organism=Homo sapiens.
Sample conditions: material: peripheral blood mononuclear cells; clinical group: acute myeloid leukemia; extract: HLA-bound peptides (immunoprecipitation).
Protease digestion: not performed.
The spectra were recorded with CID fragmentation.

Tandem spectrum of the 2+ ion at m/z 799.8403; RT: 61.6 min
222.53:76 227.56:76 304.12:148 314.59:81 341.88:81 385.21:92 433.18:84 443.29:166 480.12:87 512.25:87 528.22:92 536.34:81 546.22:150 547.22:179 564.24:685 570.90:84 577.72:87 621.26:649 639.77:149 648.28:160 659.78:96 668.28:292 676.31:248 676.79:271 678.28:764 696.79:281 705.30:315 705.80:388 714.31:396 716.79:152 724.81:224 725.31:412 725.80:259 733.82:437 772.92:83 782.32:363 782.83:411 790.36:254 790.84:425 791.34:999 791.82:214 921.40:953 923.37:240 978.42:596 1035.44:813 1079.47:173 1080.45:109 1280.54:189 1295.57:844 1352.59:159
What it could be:
  GNFGGSRNMGGPYGGGN | 0.99
Intensity explained: 80%
Cleavages seen: 13 of 16
Source protein: Heterogeneous nuclear ribonucleoproteins A2/B1 (HNRNPA2B1, P22626)
Position in protein: 319-335
Observed mass: 1597.666 Da
Residues whose order the peaks leave open: G1-N2, P12-Y13
Fragment annotation:
304.12	y4
433.18	b5
547.22	y6-NH3
564.24	y6
621.26	y7
639.77	b13-NH3^2+
648.28	b13^2+
668.28	b14-NH3^2+
676.31	b7
676.79	b14^2+
678.28	y8
696.79	b15-NH3^2+
705.30	b15^2+
705.80	y15-NH3^2+
714.31	y15^2+
724.81	b16-H2O^2+
725.31	b16-NH3^2+
733.82	b16^2+
790.36	b8
790.84	prec-H2O^2+
791.34	prec-NH3^2+
921.40	b9
923.37	y10
978.42	b10
1035.44	b11
1079.47	y11
1280.54	y14
1295.57	b13
1352.59	b14